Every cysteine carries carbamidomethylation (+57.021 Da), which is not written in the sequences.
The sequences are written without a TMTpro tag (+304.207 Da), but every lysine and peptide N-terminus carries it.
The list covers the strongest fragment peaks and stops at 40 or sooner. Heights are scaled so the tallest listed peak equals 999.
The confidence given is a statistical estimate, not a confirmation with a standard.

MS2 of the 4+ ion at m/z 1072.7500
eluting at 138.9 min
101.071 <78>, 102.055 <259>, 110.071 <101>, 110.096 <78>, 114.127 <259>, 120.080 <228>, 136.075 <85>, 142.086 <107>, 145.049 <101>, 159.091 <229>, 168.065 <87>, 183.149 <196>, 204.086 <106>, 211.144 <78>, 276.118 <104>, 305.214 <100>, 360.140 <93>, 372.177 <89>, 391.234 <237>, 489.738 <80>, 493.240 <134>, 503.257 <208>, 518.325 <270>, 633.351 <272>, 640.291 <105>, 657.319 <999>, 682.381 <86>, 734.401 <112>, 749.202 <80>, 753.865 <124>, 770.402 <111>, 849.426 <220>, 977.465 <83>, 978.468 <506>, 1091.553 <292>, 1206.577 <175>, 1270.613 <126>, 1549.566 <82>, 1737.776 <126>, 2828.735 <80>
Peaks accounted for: 276.118 is y2+ +QE, 657.319 is y6+, 770.402 is y7+ +I, 518.325 is b3+ +GGV, 633.351 is b4+ +D, 734.401 is b5+ +T, 849.426 is b6+ +D, 978.468 is b7+ +E, 1091.553 is b8+ +L, 1206.577 is b9+ +D, 640.291 is y6-NH3+, 183.149 is IP-CO internal, 211.144 is IP internal, 360.140 is EET internal, 372.177 is EEI internal, 101.071 is imm(Q), 102.055 is imm(E), 120.080 is imm(F), 159.091 is imm(W), 305.214 is whole tag
Sequences that fit:
  GGVDTDELDSNVDDWEEETIEFFVTEEIIPLGNQE [90%]
Chemical formula: C181[13C]7H280N40[15N]2O72 | Calculated mass: 4286.9715 Da | Precursor error: -0.1 ppm | Explained intensity: 66% | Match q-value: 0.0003 | Source protein: Eukaryotic translation initiation factor 3 subunit B (EIF3B, P55884) | Protein positions: 780-814 | Neutral mass: 4286.971 Da | Residues the ladder does not order: G1-V3, S10-I28, P30-N33, Q34-E35

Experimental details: The origin of the sample is Homo sapiens. Conditions of this sample: strain: SW1990; material: pancreatic cancer cells. For digestion, trypsin was used. Instrument: Orbitrap Exploris 480 (fragmentation by HCD).